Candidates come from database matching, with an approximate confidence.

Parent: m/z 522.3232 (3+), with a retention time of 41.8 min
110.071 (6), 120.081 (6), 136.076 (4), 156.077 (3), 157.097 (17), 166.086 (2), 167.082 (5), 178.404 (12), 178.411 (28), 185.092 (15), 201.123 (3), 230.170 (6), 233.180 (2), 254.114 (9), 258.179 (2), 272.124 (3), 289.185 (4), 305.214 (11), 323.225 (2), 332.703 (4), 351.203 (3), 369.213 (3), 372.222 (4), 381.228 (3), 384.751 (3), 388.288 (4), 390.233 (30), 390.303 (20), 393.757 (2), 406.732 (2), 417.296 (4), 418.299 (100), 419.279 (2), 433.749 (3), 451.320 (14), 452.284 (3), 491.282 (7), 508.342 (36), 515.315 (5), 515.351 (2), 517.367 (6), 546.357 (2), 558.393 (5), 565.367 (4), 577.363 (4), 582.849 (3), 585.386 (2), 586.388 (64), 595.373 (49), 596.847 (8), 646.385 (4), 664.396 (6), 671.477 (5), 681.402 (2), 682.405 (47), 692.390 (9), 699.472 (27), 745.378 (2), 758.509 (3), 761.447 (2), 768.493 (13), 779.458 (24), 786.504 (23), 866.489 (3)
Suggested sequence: (tmtpro)-IPALSPSSGK(tmtpro)
Posterior probability: 99%
Mods: a TMTpro tag on the N-terminus and a TMTpro tag on K10
Error: -0.2 ppm
Matched intensity: 78%
Taxon: Homo sapiens
Stretches of unproven order: none
What each peak is:
110.071 6 unknown
120.081 6 unknown
136.076 4 unknown
156.077 3 unknown
157.097 17 int. SP-CO
166.086 2 unknown
167.082 5 int. SP-H2O
178.404 12 unknown
178.411 28 unknown
185.092 15 int. SP
201.123 3 int. LS
230.170 6 unknown
233.180 2 unknown
254.114 9 int. SPS-H2O
258.179 2 unknown
272.124 3 int. SPS
289.185 4 y3-H2O²⁺
305.214 11 tag ion
323.225 2 unknown
332.703 4 y4-H2O²⁺
351.203 3 unknown
369.213 3 int. PALS
372.222 4 unknown
381.228 3 y5-H2O²⁺
384.751 3 unknown
388.288 4 unknown
390.233 30 y5²⁺
390.303 20 a1
393.757 2 unknown
406.732 2 unknown
417.296 4 unknown
418.299 100 b1
419.279 2 unknown
433.749 3 y6²⁺
451.320 14 y1
452.284 3 unknown
491.282 7 unknown
508.342 36 y2
515.315 5 unknown
515.351 2 b2
517.367 6 unknown
546.357 2 unknown
558.393 5 a3
565.367 4 unknown
577.363 4 y3-H2O
582.849 3 unknown
585.386 2 unknown
586.388 64 b3
595.373 49 y3
596.847 8 unknown
646.385 4 unknown
664.396 6 y4-H2O
671.477 5 a4
681.402 2 unknown
682.405 47 y4
692.390 9 unknown
699.472 27 b4
745.378 2 unknown
758.509 3 a5
761.447 2 y5-H2O
768.493 13 b5-H2O
779.458 24 y5
786.504 23 b5
866.489 3 y6

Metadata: The sample material stems from Homo sapiens. Sample conditions: strain: HCT116; material: cell lysate; extract: soluble fraction after 48-58 °C heat gradient; multiplexed treatments: water control, O-acetyl-ADP-ribose, ADP-ribose, nicotinamide, NAD, AMP (1 mM each). The protease here was trypsin. Acquisition details: instrument Orbitrap Fusion Lumos, fragmentation HCD.